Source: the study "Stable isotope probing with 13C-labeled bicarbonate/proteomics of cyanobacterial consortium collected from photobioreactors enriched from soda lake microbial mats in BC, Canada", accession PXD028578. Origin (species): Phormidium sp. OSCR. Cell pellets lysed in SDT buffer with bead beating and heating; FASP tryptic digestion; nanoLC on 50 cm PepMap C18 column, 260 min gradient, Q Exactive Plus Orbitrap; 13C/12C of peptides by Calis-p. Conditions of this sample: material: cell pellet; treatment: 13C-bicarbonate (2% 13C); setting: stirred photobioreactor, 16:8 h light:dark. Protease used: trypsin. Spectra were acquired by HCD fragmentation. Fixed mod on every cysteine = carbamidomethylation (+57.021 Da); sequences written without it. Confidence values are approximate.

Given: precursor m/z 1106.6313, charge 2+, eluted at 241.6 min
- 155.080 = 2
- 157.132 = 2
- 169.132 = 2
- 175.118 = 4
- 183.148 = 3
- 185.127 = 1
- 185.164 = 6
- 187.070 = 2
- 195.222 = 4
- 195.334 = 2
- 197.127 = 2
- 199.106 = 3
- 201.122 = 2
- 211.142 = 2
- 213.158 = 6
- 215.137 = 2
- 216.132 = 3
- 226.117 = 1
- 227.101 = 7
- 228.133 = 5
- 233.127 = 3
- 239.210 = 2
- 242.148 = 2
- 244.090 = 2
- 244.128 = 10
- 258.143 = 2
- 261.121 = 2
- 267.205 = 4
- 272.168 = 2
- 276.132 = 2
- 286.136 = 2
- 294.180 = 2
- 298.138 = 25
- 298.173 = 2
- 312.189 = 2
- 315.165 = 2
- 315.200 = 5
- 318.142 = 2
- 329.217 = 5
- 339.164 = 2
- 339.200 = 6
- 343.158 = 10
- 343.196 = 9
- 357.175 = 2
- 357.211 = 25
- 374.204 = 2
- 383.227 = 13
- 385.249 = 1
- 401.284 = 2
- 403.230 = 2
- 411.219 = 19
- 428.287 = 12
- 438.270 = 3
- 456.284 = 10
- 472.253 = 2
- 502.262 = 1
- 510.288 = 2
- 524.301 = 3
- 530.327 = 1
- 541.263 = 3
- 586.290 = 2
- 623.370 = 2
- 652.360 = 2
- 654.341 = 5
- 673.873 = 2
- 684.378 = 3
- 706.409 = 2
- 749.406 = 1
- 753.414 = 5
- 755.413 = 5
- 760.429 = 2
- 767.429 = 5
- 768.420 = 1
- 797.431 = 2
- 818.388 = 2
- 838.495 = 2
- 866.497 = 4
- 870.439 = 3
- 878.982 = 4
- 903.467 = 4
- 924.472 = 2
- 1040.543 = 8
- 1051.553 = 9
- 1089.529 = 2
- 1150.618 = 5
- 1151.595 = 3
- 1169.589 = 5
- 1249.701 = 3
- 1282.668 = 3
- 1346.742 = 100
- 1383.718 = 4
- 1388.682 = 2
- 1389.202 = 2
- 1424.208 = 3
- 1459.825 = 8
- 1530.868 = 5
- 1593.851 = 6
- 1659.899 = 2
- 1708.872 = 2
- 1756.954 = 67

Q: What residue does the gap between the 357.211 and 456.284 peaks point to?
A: Observed 99.073, residue mass 99.068, matched to valine (V).

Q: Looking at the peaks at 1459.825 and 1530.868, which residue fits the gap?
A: The interval measures 71.043 and matches alanine (A), residue mass 71.037.

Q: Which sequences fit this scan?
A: IVSGVPEAIPVVGSFMVELLR
Confidence: 90%
Other contenders: none

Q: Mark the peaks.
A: 1346.74 (y12), 1756.95 (y16), 357.21 (b4), 298.14 (internal PEA), 411.22 (internal PEAI), 428.29 (a5), 456.28 (b5), 244.13 (internal VSG), 1051.55 (y9), 343.20 (internal VSGV), 1459.83 (y13), 227.10 (internal PE), 339.20 (b4-H2O), 213.16 (b2), 185.16 (a2), 1530.87 (y14), 753.41 (b8), 1150.62 (y10), 329.22 (a4), 175.12 (y1), 878.98 (y16^2+), 866.50 (b9), 199.11 (internal PE-CO), 183.15 (internal IP-CO), 438.27 (b5-H2O), 197.13 (internal VP), 211.14 (internal IP), 673.87 (y12^2+), 401.28 (y3), 838.50 (a9), 760.43 (y6), 169.13 (internal VP-CO), 1659.90 (y15), 157.13 (internal AI-CO), 226.12 (internal VSG-H2O), 530.33 (y4), 185.13 (internal AI)

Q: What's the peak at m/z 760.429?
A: You are looking at y6 at m/z 760.429, which corresponds to the last 6 residues (MVELLR), charge 1+.

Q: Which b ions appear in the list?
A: b2, b4, b5, b8 and b9.